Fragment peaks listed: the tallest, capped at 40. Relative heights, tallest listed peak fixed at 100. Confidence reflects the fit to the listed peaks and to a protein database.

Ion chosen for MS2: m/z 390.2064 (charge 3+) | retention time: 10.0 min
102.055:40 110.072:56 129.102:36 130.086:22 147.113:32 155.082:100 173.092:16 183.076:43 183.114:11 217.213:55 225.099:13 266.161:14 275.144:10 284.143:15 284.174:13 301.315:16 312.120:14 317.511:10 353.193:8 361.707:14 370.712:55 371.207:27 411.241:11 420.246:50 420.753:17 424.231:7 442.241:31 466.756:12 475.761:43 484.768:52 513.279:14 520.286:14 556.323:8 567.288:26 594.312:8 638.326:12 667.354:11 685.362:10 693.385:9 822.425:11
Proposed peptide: EAEVRAAASHK 0.99
Modified residues: none | Mass error: -1.9 ppm | Stretches of unproven order: R5-A6
Annotated peaks: {"147.113": "y1", "284.174": "y2", "371.207": "y3", "442.241": "y4", "513.279": "y5", "370.712": "y7++", "420.246": "y8++", "484.768": "y9++", "520.286": "y10++", "129.102": "y1-H2O", "130.086": "y1-NH3", "266.161": "y2-H2O", "353.193": "y3-H2O", "424.231": "y4-H2O", "361.707": "y7-H2O++", "411.241": "y8-H2O++", "475.761": "y9-H2O++", "183.076": "b2-H2O", "312.120": "b3-H2O", "567.288": "b5-H2O", "638.326": "b6-H2O", "102.055": "a1", "173.092": "a2", "225.099": "internal-SH", "110.072": "imm H"}

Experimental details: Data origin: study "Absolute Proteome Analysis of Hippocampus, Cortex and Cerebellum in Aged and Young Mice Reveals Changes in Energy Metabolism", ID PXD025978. The sample was sourced from Mus musculus. The sample: strain: C57BL/10J; extract: SDS lysate, MED FASP LysC and trypsin digest. Peptides were generated by digestion with trypsin. How were the spectra acquired? On Q Exactive HF, using HCD.